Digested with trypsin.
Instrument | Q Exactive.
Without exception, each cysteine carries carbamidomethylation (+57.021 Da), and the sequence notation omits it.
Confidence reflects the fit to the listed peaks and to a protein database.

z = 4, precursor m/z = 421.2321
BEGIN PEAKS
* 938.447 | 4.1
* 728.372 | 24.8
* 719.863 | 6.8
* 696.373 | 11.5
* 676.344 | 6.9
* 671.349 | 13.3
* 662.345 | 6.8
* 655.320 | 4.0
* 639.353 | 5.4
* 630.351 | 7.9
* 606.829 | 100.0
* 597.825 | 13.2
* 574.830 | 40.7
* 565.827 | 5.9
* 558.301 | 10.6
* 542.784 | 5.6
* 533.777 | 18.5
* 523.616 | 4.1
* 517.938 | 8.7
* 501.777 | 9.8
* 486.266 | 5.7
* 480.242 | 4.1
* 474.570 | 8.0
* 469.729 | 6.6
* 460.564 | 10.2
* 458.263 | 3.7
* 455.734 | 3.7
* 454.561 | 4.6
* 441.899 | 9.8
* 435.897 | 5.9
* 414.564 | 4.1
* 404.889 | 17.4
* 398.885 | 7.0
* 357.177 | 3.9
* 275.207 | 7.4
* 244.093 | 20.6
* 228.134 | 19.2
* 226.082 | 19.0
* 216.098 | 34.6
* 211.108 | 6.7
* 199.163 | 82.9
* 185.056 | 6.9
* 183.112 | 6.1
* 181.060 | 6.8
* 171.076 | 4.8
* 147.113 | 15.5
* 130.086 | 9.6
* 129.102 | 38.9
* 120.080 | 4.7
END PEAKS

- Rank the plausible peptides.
  LLNEPAERHTM(ox)VKK, 99%

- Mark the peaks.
  129.102 y1-H2O
130.086 y1-NH3
147.113 y1
275.207 y2
357.177 LNE internal
404.889 y10+++
458.263 y7++
523.616 y13+++
558.301 y9++
574.830 y10-CH4SO++
597.825 y10-H2O++
606.829 y10++
639.353 y11-CH4SO++
662.345 y11-H2O++
671.349 y11++
696.373 y12-CH4SO++
719.863 y12-NH3++
728.372 y12++

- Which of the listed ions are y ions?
  y1, y2, y7, y9, y10, y11, y12 and y13.

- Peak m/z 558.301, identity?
  The peak at m/z 558.301 belongs to y9++, i.e. the last 9 residues (AERHTMVKK), charge 2+.

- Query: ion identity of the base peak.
  It is y10++ at m/z 606.829: the last 10 residues (PAERHTMVKK), charge 2+.